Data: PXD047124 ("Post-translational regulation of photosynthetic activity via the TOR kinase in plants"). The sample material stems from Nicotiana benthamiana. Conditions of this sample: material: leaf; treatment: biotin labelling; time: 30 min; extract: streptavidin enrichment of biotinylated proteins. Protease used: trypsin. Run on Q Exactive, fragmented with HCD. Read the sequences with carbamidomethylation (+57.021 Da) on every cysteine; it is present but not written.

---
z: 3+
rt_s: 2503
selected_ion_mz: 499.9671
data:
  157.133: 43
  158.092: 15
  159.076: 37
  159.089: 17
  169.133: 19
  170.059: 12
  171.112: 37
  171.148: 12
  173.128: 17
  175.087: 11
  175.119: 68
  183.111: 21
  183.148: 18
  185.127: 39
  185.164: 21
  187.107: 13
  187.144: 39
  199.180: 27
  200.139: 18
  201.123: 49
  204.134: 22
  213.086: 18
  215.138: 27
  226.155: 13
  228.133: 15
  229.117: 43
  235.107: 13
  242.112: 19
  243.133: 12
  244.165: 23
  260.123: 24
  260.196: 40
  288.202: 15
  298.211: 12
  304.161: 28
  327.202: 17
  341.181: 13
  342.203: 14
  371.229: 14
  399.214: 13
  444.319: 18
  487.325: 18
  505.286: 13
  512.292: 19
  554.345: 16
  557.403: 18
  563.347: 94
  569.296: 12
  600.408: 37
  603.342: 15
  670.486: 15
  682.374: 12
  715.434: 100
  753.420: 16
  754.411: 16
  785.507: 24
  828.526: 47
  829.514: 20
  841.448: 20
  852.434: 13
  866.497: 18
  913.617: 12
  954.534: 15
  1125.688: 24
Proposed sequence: TGTIPDKDILALIK (0.99)
Modifications: none
Formula: C68H120N16O21
Cleavages seen: 10 of 13
Residues whose order the peaks leave open: T1-G2, P5-D6, I13-K14
Explained peaks: {"260.196": "y2", "187.144": "y3^2", "444.319": "y4", "557.403": "y5", "670.486": "y6", "785.507": "y7", "913.617": "y8", "1125.688": "y10", "563.347": "y10^2", "159.076": "b2", "260.123": "b3", "554.345": "y10-H2O^2", "242.112": "b3-H2O", "298.211": "int. ILA", "341.181": "int. PDK", "342.203": "int. DIL", "569.296": "int. PDKDI", "682.374": "int. PDKDIL"}